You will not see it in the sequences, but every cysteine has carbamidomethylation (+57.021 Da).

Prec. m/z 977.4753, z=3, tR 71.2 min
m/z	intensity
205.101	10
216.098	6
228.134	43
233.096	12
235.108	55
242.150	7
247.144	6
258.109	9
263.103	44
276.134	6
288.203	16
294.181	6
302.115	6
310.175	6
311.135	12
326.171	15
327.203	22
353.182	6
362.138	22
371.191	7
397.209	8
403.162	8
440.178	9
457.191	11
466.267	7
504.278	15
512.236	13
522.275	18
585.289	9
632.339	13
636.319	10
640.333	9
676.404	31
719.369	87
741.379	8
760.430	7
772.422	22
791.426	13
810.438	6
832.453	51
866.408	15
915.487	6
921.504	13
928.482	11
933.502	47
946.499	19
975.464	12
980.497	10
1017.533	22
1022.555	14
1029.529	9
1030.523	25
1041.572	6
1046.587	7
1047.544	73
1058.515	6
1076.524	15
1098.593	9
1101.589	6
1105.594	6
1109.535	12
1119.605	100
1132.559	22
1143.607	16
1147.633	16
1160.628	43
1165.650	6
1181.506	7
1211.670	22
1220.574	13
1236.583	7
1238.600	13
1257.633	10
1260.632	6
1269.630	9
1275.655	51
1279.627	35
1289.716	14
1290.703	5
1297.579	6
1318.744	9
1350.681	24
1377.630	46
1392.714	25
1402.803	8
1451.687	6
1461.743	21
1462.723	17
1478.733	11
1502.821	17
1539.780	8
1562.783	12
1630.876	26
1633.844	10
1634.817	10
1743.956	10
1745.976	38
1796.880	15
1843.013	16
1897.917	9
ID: DFMPVEADKTYATWDLNTLSQSELR
Estimated probability: 90%
PTMs: none; Formula: C129H196N32O44S; Precursor mass error: +8.1 ppm; Bonds covered: 15 of 24; Protein match: Signal peptidase I (lepB, A0A0B7GS14); Observed mass: 2929.404 Da; Stretches of unproven order: D1-F2, M3-K9, S22-E23, L24-R25
Explained peaks:
* 288.20 = y2+
* 504.28 = y4+
* 632.34 = y5+
* 719.37 = y6+
* 832.45 = y7+
* 933.50 = y8+
* 1047.54 = y9+
* 1160.63 = y10+
* 1275.66 = y11+
* 1461.74 = y12+
* 1562.78 = y13+
* 1796.88 = y15+
* 1897.92 = y16+
* 263.10 = b2+
* 1297.58 = b11+
* 915.49 = y8-H2O+
* 1029.53 = y9-H2O+
* 1030.52 = y9-NH3+
* 1143.61 = y10-NH3+
* 1257.63 = y11-H2O+
* 235.11 = a2+
* 326.17 = internal PVE
* 397.21 = internal PVEA
* 403.16 = internal TWD
* 512.24 = internal PVEAD
* 640.33 = internal PVEADK
Likely co-fragmented peptide: INVFQPTEEKPFVLGLPTGSTPLGVYK (3+, m/z 977.87): b2+ 228.13, y2+ 310.18, b3+ 327.20, y4+ 466.27, y6+ 676.40, y9+ 921.50, y10+ 1022.56, b9+ 1058.52, y11+ 1119.61, y13+ 1289.72, y14+ 1402.80, y17+ 1745.98

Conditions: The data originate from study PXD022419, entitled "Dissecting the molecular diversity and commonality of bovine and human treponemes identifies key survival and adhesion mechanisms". Sample details: organism: Treponema phagedenis; material: cell pellet. The proteins had been digested by trypsin. MS instrument: Q Exactive.